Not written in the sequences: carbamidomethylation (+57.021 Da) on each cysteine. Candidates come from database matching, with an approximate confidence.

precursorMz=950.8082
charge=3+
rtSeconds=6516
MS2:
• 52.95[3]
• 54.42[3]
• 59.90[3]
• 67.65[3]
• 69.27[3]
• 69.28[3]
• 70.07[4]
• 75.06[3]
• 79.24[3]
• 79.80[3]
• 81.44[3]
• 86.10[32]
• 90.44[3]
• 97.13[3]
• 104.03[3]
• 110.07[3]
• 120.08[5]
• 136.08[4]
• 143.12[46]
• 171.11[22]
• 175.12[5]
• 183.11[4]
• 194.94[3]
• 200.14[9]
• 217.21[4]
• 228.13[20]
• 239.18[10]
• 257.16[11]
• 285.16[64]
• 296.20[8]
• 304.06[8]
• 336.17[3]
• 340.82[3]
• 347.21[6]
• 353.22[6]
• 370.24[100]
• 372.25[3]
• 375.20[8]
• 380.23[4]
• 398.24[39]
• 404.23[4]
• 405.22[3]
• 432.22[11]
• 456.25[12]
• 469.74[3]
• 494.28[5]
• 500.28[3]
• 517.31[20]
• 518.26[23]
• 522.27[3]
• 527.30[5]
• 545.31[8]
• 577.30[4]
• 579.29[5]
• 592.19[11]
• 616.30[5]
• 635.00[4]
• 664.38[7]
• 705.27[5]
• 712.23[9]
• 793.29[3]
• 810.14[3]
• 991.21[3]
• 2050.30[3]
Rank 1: GIGGIFFDDLTTSSPVHAPPPGAPNTER
Chance of being right: 90%
Formula: C127H192N34O41
Monoisotopic mass: 2849.3984 Da
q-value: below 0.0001
From protein: coproporphyrinogen oxidase (CNAG_02460, J9VRX8)
Species: Cryptococcus neoformans
Observed mass: 2849.403 Da
Explained peaks: y1 (175.12), y5 (616.30), y9²⁺ (469.74), y10²⁺ (518.26), b2 (171.11), b3 (228.13), b4 (285.16), b5 (398.24), b6 (545.31), b5-H2O (380.23), b6-H2O (527.30), a2 (143.12), a3 (200.14), a4 (257.16), a5 (370.24), a6 (517.31), internal GGIF (375.20), internal PVHA (405.22), P immonium (70.07), L/I immonium (86.10), H immonium (110.07), F immonium (120.08)

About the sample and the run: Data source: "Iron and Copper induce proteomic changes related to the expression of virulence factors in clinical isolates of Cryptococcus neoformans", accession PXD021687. The sample under study is from Cryptococcus neoformans VNI. The sample: strain: clinical isolate 2807 (VNI); material: cytoplasmic protein extract of yeast cells; medium: minimal medium. Proteins were subjected to digestion with trypsin. Source instrument: Q Exactive HF.